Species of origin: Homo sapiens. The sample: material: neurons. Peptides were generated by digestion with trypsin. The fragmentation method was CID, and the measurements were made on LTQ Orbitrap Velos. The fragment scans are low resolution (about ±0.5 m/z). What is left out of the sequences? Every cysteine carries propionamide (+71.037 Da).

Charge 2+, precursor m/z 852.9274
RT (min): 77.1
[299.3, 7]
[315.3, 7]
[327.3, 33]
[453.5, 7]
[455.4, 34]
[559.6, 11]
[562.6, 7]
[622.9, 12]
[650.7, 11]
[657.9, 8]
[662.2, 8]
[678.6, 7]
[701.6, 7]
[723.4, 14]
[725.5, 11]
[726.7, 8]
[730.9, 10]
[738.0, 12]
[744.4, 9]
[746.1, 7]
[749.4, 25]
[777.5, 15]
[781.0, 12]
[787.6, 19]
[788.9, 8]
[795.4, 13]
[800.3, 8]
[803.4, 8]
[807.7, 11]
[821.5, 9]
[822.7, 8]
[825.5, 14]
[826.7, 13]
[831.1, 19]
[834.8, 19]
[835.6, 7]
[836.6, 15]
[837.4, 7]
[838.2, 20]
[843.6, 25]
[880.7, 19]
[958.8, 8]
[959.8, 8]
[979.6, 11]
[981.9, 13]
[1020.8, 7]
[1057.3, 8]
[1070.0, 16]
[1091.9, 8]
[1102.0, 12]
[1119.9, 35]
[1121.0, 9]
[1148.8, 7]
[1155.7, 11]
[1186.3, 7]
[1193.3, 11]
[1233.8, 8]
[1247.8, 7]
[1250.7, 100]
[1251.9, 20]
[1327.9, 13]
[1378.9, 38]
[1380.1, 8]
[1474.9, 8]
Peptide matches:
* NVLQPSSVDSQTAM[+15.9949]VL, very high, 99%
Modified residues: oxidation on M14; Calculated monoisotopic mass: 1703.8400 Da; Precursor mass error: +0.1 ppm; From protein: Ovalbumin (SERPINB14, P01012); Location: 160-175; Organism: Gallus gallus; Observed mass: 1703.840 Da; Specificity: one end was not made by the enzyme
Peak identities: {"299.3": "a(3)", "327.3": "b(3)", "455.4": "b(4)", "678.6": "y(6)", "726.7": "b(7)", "825.5": "b(8)", "880.7": "y(8)", "979.6": "y(9)", "1155.7": "b(11)", "1250.7": "y(12)", "1251.9": "y(12) isotope", "1327.9": "b(13)", "1378.9": "y(13)", "1380.1": "y(13) isotope", "1474.9": "b(14) or y(14)-NH3"}